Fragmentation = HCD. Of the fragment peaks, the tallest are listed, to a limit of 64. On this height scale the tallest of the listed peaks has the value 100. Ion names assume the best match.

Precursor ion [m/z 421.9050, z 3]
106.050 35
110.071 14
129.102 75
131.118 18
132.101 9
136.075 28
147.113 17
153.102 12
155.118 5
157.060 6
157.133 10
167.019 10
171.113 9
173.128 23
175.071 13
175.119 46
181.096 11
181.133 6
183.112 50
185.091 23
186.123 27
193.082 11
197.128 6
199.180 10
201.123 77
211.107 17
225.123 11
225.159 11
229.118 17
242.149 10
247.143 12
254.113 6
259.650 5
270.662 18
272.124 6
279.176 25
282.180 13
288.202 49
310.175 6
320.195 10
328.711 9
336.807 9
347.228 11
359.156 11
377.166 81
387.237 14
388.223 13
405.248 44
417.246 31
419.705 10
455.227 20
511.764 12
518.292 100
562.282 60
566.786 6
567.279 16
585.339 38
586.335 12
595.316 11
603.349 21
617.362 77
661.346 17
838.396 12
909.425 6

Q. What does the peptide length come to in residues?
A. Number of residues: 12.

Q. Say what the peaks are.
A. {"106.050": "y1", "193.082": "y2", "377.166": "y4", "562.282": "y6", "661.346": "y7", "511.764": "y10++", "405.248": "b3", "603.349": "b5", "175.071": "y2-H2O", "359.156": "y4-H2O", "225.159": "b2-NH3", "387.237": "b3-H2O", "388.223": "b3-NH3", "585.339": "b5-H2O", "254.113": "internal-PSS-H2O", "272.124": "internal-PSS", "136.075": "imm Y"}

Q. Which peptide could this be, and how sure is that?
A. KLYPTVGKPSSS
Probability: 0.99
Competing matches: -

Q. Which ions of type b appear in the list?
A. b3 and b5.